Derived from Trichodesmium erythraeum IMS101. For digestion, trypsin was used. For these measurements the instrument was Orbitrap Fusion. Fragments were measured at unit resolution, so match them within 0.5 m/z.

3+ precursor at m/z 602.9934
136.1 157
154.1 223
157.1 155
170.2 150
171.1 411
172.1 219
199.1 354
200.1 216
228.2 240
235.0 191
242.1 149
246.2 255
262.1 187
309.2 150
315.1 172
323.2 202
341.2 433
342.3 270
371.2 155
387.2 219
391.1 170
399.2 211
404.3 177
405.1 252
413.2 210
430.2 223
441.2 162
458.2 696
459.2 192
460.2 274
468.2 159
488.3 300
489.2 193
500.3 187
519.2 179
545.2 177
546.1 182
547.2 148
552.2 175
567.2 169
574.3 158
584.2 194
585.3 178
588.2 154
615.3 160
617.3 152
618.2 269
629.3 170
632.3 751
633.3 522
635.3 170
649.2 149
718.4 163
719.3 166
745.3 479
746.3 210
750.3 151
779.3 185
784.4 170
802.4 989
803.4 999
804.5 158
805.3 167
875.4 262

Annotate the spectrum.
171.1 [b3(2+)], 199.1 [a2], 246.2 [y2], 323.2 [b3-H2O], 341.2 [b3], 441.2 [y4-NH3], 458.2 [y4], 459.2 [y4 13C], 488.3 [b4], 545.2 [y5], 588.2 [b10(2+)], 617.3 [b5], 632.3 [y6], 745.3 [y7 or b6], 802.4 [y8], 875.4 [b7-NH3]

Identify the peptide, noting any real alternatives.
LINFEQFLGLSSPDVK
Confidence: 99%
Close rivals: nothing close